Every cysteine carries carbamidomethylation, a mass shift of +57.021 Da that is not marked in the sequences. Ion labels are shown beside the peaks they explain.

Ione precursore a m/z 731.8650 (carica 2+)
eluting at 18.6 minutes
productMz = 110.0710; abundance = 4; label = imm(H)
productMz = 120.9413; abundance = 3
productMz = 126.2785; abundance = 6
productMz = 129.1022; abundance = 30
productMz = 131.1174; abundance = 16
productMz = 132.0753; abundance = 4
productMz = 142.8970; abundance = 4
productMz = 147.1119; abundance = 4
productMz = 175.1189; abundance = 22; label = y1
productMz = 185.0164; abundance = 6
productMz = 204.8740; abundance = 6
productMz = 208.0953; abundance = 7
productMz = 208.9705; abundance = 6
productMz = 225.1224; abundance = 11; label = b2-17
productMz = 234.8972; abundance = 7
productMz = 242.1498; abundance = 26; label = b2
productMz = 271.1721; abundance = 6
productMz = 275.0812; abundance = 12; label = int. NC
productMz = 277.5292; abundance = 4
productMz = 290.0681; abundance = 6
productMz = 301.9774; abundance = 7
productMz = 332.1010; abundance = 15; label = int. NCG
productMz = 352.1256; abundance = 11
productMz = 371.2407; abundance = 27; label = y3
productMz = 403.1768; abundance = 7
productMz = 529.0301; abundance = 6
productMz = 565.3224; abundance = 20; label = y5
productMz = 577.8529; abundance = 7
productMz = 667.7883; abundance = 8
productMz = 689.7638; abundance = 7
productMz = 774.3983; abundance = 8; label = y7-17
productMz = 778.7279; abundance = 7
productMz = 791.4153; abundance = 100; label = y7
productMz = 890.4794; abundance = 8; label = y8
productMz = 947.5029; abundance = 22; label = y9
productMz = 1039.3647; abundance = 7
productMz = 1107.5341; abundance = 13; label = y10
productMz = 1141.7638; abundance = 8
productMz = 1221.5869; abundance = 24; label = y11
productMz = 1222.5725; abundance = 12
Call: LQNCGVPEGHPVR (confidence 99%)
PTMs: only the fixed ones; Elemental formula: C61H99N21O19S; Mass error: +0.5 ppm

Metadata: Precursor fragmentation: HCD. Material: synthetic peptides.